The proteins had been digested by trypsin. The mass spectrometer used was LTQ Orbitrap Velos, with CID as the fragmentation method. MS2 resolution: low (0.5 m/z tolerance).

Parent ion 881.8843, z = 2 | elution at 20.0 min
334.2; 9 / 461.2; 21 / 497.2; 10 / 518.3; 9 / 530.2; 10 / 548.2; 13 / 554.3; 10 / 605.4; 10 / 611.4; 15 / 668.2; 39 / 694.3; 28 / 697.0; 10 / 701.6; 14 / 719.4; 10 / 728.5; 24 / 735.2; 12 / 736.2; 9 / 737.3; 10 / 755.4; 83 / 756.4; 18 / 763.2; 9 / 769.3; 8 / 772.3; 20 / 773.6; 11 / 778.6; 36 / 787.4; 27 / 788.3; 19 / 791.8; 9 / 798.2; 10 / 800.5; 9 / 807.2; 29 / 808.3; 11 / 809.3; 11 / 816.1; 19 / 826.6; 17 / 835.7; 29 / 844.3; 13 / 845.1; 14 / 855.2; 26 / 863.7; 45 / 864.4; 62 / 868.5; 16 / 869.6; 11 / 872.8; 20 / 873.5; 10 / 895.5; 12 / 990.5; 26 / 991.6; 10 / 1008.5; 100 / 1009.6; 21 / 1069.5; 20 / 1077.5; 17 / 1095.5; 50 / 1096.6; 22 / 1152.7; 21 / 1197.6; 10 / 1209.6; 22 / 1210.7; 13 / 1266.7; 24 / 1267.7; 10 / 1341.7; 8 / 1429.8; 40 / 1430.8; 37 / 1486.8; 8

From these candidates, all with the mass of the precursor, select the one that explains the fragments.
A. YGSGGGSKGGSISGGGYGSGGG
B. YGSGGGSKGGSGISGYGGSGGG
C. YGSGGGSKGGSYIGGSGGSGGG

The answer is YGSGGGSKGGSISGGGYGSGGG, option A.

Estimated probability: 99%
Annotated peaks: y5+ = 334.2, b6-H2O+ = 461.2, y6+ = 497.2, b7-H2O+ = 548.2, y7+ = 554.3, y8+ = 611.4, y9+ = 668.2, b8+ = 694.3, y19++ = 728.5, y10+ = 755.4, y10+ M+1 = 756.4, y21++ = 800.5, b20++ = 816.1, y11+ = 868.5, y11+ M+1 = 869.6, p-H2O++ = 872.8, b11+ = 895.5, b12-H2O+ = 990.5, b12-H2O+ M+1 = 991.6, b12+ = 1008.5, b12+ M+1 = 1009.6, y14+ = 1069.5, b13-H2O+ = 1077.5, b13+ = 1095.5, b13+ M+1 = 1096.6, b14+ = 1152.7, y15+ = 1197.6, b15+ = 1209.6, b15+ M+1 = 1210.7, b16+ = 1266.7, b16+ M+1 = 1267.7, y17+ = 1341.7, b17+ = 1429.8, b17+ M+1 = 1430.8, b18+ = 1486.8